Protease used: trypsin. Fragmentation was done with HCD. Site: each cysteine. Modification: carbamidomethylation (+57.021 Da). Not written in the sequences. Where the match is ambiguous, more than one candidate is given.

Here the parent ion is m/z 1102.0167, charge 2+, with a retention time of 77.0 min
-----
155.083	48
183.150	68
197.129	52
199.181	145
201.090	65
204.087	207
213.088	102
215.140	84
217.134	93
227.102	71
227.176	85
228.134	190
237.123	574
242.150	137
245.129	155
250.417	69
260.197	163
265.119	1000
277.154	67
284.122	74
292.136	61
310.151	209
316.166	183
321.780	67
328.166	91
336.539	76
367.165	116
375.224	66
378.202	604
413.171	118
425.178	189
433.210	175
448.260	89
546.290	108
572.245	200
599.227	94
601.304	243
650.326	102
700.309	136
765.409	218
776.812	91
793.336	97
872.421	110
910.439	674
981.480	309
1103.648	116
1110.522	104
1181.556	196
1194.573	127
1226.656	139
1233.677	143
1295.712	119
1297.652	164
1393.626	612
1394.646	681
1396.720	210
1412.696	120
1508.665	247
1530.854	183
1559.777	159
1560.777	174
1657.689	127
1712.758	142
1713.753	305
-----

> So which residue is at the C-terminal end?
Histidine (H)

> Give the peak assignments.
| m/z | ion |
|---|---|
| 310.151 | y3 +GPH |
| 425.178 | y4 +D |
| 572.245 | y5 +F |
| 700.309 | y6 +Q |
| 910.439 | y8 +PL |
| 981.480 | y9 +A |
| 1110.522 | y10 +E |
| 1181.556 | y11 +A |
| 1393.626 | y13 +PD |
| 1508.665 | y14 +D |
| 1712.758 | y16 +GF |
| 265.119 | b2 +TY |
| 378.202 | b3 +L |
| 237.123 | a2 |
| 155.083 | internal-GP |
| 199.181 | internal-LL-CO |
| 213.088 | internal-DP |
| 227.176 | internal-LL |
| 242.150 | internal-LQ |
| 277.154 | internal-YL |
| 284.122 | internal-PDA |
| 433.210 | internal-LGFD |

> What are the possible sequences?
#1 TYLLGFDPDAEAPLQFDGPH [90%]

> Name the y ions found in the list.
y3, y4, y5, y6, y8, y9, y10, y11, y13, y14 and y16.

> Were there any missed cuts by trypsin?
No.

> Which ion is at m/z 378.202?
m/z 378.202, ion b3, the first 3 residues (TYL), charge 1+.